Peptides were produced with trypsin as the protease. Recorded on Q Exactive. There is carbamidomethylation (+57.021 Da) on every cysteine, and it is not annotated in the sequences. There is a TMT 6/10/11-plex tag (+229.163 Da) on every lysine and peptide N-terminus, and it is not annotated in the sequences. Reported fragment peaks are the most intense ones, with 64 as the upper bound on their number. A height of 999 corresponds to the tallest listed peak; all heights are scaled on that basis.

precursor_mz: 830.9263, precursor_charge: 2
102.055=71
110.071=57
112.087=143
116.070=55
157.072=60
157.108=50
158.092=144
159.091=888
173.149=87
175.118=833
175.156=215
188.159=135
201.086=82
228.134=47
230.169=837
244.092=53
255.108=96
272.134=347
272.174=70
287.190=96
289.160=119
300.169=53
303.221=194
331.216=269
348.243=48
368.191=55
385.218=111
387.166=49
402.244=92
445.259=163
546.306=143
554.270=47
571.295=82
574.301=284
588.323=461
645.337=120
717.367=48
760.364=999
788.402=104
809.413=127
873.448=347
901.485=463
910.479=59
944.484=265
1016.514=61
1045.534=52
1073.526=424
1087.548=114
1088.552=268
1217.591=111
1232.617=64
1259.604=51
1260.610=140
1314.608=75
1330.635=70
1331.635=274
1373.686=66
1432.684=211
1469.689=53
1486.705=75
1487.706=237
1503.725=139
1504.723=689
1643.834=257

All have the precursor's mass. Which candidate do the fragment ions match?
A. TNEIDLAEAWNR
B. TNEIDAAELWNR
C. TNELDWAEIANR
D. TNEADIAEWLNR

Option D. b and y ions matched to peaks: 7 for A, 13 for B, 7 for C and 19 for D.

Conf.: 0.99
Fragment matches: Imm-E 102.055, Imm-R-NH3 112.087, y1-H2O 157.108, y1-NH3 158.092, Imm-W 159.091, y1 175.118, EA internal 201.086, LN internal 228.134, cleaved tag 230.169, NE internal 244.092, y2-NH3 272.134, WL-CO internal 272.174, y2 289.160, WL internal 300.169, a1 303.221, b1 331.216, y3-NH3 385.218, AEW internal 387.166, y3 402.244, b2 445.259, a3 546.306, y4-NH3 571.295, b3 574.301, y4 588.323, b4 645.337, y5 717.367, b5 760.364, y6 788.402, b6 873.448, y7 901.485, b7 944.484, y8 1016.514, a8 1045.534, b8 1073.526, y9 1087.548, b9 1259.604, y11 1330.635